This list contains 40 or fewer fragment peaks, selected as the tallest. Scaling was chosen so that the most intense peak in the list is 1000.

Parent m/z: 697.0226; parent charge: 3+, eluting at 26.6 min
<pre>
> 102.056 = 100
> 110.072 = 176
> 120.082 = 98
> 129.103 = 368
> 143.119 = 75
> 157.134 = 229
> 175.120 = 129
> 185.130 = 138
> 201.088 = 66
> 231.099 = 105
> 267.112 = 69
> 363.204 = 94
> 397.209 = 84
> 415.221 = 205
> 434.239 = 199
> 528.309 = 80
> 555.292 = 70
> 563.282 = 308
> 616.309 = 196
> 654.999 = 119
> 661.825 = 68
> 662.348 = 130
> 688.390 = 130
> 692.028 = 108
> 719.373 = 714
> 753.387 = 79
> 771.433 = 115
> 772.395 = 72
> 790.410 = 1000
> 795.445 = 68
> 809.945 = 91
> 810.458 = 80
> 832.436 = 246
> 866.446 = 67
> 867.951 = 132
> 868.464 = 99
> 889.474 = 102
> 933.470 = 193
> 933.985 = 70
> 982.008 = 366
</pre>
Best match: AITEISGVAEDNVAGVEATSR
Probability correct: 0.99
Modifications: none | Formula: C86H145N25O35 | Theoretical neutral mass: 2088.0335 Da | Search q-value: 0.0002 | Precursor neutral mass: 2088.046 Da
Matched peaks:
- y8, 790.41
- y7, 719.37
- y5, 563.28
- a2, 157.13
- b4, 415.22
- y4, 434.24
- b2, 185.13
- y6, 662.35
- y1, 175.12
- b8, 771.43
- internal-TE, 231.10
- y9, 889.47
- imm E, 102.06
- y3, 363.20
- b4-H2O, 397.21
- b5, 528.31
- y8-H2O, 772.40
- internal-AE, 201.09

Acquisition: Sample conditions: material: cells; genotype: wild type; treatment: electron donor: ethanol; dose: 20 mM; medium: sulfate basal medium with cobalt and vitamin B12; time: mid-exponential phase. The proteins had been digested by trypsin. Fragment spectra were generated by HCD and measured on Orbitrap Exploris 480.